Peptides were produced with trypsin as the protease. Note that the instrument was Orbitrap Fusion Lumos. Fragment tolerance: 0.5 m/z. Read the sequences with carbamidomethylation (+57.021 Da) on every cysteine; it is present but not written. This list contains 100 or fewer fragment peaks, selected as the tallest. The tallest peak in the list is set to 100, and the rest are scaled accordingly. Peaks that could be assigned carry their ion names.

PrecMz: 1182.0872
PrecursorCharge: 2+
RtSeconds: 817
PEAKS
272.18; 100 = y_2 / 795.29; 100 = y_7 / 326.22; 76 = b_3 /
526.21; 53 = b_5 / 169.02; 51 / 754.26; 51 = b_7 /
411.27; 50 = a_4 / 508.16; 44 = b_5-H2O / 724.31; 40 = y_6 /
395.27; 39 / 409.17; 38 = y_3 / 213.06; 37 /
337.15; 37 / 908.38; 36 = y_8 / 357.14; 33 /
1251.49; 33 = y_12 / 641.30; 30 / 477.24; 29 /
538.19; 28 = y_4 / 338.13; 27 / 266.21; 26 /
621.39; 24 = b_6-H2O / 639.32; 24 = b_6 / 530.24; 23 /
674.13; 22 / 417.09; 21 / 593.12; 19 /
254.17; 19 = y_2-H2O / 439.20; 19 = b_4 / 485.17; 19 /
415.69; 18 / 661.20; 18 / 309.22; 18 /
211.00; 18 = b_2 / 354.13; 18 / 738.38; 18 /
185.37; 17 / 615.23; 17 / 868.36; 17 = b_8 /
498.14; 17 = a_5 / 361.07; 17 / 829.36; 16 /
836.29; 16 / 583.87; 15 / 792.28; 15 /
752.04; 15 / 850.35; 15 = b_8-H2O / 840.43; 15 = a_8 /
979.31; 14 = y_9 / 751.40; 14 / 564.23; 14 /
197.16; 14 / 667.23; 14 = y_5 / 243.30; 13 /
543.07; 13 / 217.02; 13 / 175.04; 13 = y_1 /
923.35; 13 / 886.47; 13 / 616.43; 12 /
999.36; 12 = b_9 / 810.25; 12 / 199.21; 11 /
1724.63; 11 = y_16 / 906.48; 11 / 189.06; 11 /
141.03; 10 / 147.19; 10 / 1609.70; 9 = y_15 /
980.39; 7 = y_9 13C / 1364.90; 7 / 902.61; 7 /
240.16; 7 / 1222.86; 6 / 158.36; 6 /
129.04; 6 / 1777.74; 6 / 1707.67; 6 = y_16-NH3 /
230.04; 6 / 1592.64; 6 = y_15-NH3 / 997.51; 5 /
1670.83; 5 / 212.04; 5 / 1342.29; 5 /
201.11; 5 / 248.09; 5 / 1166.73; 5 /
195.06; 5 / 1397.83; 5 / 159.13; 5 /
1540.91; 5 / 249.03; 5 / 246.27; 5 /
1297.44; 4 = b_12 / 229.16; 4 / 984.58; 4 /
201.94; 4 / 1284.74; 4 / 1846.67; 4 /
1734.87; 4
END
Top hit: LPDLSLDNMIGQSAIAGEEHPR
Match probability: 99%
Formula: C100H163N29O35S; Calculated monoisotopic mass: 2362.1587 Da; Precursor error: +0.5 ppm; Backbone bonds with an ion: 19 of 21; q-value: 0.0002; Observed mass: 2362.160 Da